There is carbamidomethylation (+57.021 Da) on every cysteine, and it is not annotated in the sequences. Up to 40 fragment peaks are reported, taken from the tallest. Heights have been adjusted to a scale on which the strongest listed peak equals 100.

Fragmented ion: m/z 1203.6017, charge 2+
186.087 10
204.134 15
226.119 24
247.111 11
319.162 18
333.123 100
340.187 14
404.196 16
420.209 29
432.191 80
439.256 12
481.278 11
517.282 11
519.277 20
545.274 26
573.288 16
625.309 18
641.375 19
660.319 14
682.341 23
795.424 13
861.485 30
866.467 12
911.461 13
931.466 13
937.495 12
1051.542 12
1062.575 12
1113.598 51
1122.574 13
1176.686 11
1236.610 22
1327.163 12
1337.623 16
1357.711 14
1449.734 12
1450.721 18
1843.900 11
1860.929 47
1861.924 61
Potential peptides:
#1 NAM(+15.99)VLPQWNVNANAALYVTN(+0.98)GK at M+1, 0.60
#2 NAM(+15.99)VLPQWN(+0.98)VNANAALYVTN(+0.98)GK, 0.15
#3 NAM(+15.99)VLPQ(+0.98)WNVNANAALYVTN(+0.98)GK, 0.10
Taxon: Arabidopsis thaliana; Measured neutral mass: 2405.189 Da (M+1 peak)
Ions assigned for the first candidate: b2 at 186.09, y2 at 204.13, int. PQ at 226.12, int. M(+15.99)V at 247.11, y3 at 319.16, b3 at 333.12, a4 at 404.20, y4 at 420.21, b4 at 432.19, b5-CH4SO at 481.28, a5 at 517.28, y5 at 519.28, b5 at 545.27, int. PQWNV at 625.31, y6 at 682.34, y7 at 795.42, y8 at 866.47, y9 at 937.50, y10 at 1051.54, y11 at 1122.57, b12-NH3 at 1337.62, y14 at 1449.73, y17-NH3 at 1843.90, y17 at 1860.93, y17 M+1 at 1861.92

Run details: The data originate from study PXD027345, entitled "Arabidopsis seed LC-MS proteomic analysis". Sample: Arabidopsis thaliana. Conditions of this sample: strain: Columbia-0; material: germinating seeds; genotype: wild type; extract: total protein, chloroform/methanol precipitation, tryptic digest. Enzyme used for proteolysis: trypsin. Instrument: Q Exactive HF (fragmentation by HCD).